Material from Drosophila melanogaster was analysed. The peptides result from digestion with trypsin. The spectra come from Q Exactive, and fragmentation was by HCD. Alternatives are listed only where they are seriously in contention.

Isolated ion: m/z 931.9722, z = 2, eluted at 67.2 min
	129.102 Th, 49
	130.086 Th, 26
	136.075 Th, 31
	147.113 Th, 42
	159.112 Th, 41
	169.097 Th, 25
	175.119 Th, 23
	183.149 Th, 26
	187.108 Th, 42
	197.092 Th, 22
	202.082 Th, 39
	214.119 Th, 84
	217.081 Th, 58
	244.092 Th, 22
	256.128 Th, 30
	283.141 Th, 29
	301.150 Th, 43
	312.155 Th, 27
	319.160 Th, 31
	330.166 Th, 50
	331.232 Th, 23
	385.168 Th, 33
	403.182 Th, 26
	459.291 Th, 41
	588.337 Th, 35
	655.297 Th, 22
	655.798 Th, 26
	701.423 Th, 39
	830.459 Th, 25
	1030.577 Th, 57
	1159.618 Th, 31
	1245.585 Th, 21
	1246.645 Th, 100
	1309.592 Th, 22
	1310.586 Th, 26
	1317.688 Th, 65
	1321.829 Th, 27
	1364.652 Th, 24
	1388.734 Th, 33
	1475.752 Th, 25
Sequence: VNSSSAASEVTELEQAIK (0.99)
Explained intensity: 66%; Bonds covered: 14 of 17; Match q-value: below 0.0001; Measured neutral mass: 1861.930 Da; Order not fixed by the main ion series: V1-N2, V10-T11, A16-I17
Peak identities:
	129.102 Th, 49 = y1-H2O
	130.086 Th, 26 = y1-NH3
	136.075 Th, 31 = unknown
	147.113 Th, 42 = y1
	159.112 Th, 41 = unknown
	169.097 Th, 25 = unknown
	175.119 Th, 23 = unknown
	183.149 Th, 26 = unknown
	187.108 Th, 42 = unknown
	197.092 Th, 22 = b2-NH3
	202.082 Th, 39 = internal NS
	214.119 Th, 84 = b2
	217.081 Th, 58 = internal SE
	244.092 Th, 22 = unknown
	256.128 Th, 30 = unknown
	283.141 Th, 29 = b3-H2O
	301.150 Th, 43 = b3
	312.155 Th, 27 = internal EVT-H2O
	319.160 Th, 31 = unknown
	330.166 Th, 50 = internal EVT
	331.232 Th, 23 = y3
	385.168 Th, 33 = unknown
	403.182 Th, 26 = unknown
	459.291 Th, 41 = y4
	588.337 Th, 35 = y5
	655.297 Th, 22 = unknown
	655.798 Th, 26 = unknown
	701.423 Th, 39 = y6
	830.459 Th, 25 = y7
	1030.577 Th, 57 = y9
	1159.618 Th, 31 = y10
	1245.585 Th, 21 = unknown
	1246.645 Th, 100 = y11
	1309.592 Th, 22 = unknown
	1310.586 Th, 26 = unknown
	1317.688 Th, 65 = y12
	1321.829 Th, 27 = unknown
	1364.652 Th, 24 = unknown
	1388.734 Th, 33 = y13
	1475.752 Th, 25 = y14